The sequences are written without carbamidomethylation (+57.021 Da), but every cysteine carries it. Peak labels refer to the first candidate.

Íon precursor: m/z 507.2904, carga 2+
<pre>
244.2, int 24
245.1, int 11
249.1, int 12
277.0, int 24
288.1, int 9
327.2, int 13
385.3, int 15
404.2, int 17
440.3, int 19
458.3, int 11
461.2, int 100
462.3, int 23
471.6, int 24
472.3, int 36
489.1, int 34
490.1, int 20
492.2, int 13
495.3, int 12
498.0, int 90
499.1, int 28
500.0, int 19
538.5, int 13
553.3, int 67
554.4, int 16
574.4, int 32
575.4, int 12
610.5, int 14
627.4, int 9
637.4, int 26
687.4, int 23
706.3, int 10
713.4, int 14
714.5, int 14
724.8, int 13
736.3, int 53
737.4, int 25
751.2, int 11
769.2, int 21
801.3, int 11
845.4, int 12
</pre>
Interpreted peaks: {"461.2": "y5", "498.0": "p-H2O 2+", "553.3": "b6", "574.4": "y6", "462.3": "y5 iso1", "687.4": "y7", "440.3": "b5", "404.2": "y4", "554.4": "b6 iso1", "610.5": "b7", "327.2": "b4", "575.4": "y6 iso1"}
Rank 1: GGVLLLGGDGR (prob. 90%)
Mods: none
Chemical formula: C43H76N14O14
Explained intensity: 45%
Cleavages seen: 4 of 10
Source protein: phosphoglucomutase (alpha-D-glucose-1,6-bisphosphate-dependent) (KP509_23G070000, A0A8T2S3I0)
Taxon: Ceratopteris richardii
Observed mass: 1012.566 Da
Order taken from the database: G1-L4, G8-R11

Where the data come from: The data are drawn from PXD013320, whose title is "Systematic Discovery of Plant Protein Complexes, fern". The sample comes from Ceratopteris richardii. Sample details: run type: fraction series; material: frond extract; extract: native extract, size exclusion chromatography. Protein cleavage by trypsin. Data acquired on Orbitrap Fusion. Fragment m/z values are accurate only to about 0.5.